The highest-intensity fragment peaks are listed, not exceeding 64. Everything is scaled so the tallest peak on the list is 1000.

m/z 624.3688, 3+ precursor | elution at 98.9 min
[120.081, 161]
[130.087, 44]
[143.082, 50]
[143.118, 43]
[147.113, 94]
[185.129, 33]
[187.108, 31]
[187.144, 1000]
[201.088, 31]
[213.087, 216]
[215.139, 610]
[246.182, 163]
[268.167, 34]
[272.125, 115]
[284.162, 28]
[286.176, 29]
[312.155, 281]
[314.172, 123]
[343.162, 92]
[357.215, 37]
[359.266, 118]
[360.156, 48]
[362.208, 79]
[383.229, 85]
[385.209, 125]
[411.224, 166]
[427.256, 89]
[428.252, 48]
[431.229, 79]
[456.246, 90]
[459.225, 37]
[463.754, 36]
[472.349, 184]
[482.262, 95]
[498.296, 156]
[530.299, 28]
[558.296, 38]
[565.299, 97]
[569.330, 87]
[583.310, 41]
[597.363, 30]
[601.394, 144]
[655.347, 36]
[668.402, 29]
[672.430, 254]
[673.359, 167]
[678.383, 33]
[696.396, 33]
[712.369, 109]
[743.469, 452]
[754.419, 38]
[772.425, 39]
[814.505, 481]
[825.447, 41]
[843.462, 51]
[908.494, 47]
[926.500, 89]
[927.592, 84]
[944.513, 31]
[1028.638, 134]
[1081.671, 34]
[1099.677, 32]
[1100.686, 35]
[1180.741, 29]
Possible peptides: {"TLFPDVVATLAAAEILVK": "confident"}
Calculated monoisotopic mass: 1870.0816 Da; Precursor error: +1.6 ppm; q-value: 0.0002; Precursor neutral mass: 1870.085 Da; Residues the ladder does not order: T1-L2, P4-V6
Labelled peaks:
120.081 → immonium F
130.087 → y1-NH3
143.082 → internal AA
147.113 → y1
185.129 → internal LA
187.144 → a2
201.088 → internal AE
213.087 → internal PD
215.139 → b2
246.182 → y2
268.167 → internal ATL-H2O
272.125 → internal AAE
286.176 → internal ATL
312.155 → internal PDV
314.172 → internal DVV
343.162 → internal AAAE
357.215 → internal ATLA
359.266 → y3
360.156 → internal FPD
362.208 → b3
385.209 → internal DVVA
411.224 → internal PDVV
427.256 → internal AEIL
459.225 → internal FPDV
472.349 → y4
482.262 → internal PDVVA
583.310 → internal PDVVAT
601.394 → y5
655.347 → b6-H2O
672.430 → y6
673.359 → b6
743.469 → y7
754.419 → b7-H2O
772.425 → b7
814.505 → y8
825.447 → b8-H2O
843.462 → b8
926.500 → b9-H2O
927.592 → y9
944.513 → b9
1028.638 → y10
1081.671 → y11-H2O
1099.677 → y11
1100.686 → y11 13C
1180.741 → y12-H2O

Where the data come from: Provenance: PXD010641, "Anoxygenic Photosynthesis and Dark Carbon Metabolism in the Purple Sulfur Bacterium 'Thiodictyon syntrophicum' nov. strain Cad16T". The sample was prepared from Candidatus Thiodictyon syntrophicum str. Cad16. Experimental condition: strain: Cad16T; genome: GCA_002813775.1; material: cells from in situ dialysis bag culture; medium: autotrophic Pfennig's medium II; setting: Lake Cadagno chemocline, in situ. For digestion, trypsin was used. Fragmentation was carried out by HCD, with Q Exactive as the instrument.